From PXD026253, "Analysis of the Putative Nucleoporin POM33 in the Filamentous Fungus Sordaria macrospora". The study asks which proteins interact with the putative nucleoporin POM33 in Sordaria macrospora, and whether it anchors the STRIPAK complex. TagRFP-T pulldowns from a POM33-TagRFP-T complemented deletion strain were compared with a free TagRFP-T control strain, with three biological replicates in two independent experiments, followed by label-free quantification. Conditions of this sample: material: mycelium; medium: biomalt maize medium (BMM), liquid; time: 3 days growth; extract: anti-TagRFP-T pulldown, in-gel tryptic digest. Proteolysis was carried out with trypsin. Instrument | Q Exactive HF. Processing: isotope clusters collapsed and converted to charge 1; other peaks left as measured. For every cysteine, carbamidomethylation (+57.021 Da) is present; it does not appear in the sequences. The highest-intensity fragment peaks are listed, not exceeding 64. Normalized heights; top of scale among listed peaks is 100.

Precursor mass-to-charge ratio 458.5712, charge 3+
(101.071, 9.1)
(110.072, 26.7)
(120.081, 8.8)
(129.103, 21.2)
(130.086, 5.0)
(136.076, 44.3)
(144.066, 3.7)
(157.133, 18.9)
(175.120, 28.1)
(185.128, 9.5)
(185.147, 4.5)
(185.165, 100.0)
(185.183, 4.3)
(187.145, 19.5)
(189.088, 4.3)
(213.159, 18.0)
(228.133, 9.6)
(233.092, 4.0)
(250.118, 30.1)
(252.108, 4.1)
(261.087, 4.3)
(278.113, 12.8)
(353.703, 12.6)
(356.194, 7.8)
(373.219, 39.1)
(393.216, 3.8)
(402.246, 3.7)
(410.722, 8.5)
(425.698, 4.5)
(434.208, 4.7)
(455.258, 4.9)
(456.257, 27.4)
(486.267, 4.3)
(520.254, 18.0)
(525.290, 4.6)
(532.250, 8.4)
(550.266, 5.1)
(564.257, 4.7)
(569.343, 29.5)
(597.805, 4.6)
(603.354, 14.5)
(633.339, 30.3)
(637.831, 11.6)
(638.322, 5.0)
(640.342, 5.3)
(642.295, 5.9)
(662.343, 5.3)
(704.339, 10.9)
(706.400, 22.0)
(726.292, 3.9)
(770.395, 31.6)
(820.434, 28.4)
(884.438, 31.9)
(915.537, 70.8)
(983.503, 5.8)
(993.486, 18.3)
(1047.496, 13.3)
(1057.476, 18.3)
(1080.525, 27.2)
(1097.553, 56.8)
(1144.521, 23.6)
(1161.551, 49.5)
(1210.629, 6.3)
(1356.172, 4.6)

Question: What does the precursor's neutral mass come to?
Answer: Mass (neutral) 1372.692 Da, computed as (m/z − 1.00728) × 3.

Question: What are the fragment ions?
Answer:
a2+ 185.165
y9-CH4SO+ 1097.553
y9+ 1161.551
imm Y 136.076
y3+ 373.219
y7+ 884.438
y6+ 770.395
y5+ 633.339
int. NY-CO 250.118
y5-CH4SO+ 569.343
y1+ 175.120
y4-CH4SO+ 456.257
b9-H2O+ 1080.525
imm H 110.072
y9-NH3+ 1144.521
y6-CH4SO+ 706.400
b2+ 213.159
y4+ 520.254
y8+ 1047.496
int. NY 278.113
int. IN 228.133
y3-NH3+ 356.194
y10-CH4SO+ 1210.629
y8-CH4SO+ 983.503
y7-NH3++ 434.208
int. NH 252.108

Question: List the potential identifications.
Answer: VINYNHLM[+15.9949]PTR (very strong, 99%)

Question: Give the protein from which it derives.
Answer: 60S ribosomal protein L27 (SMACR_02509, A0A8S8ZN93), residues 73 to 83.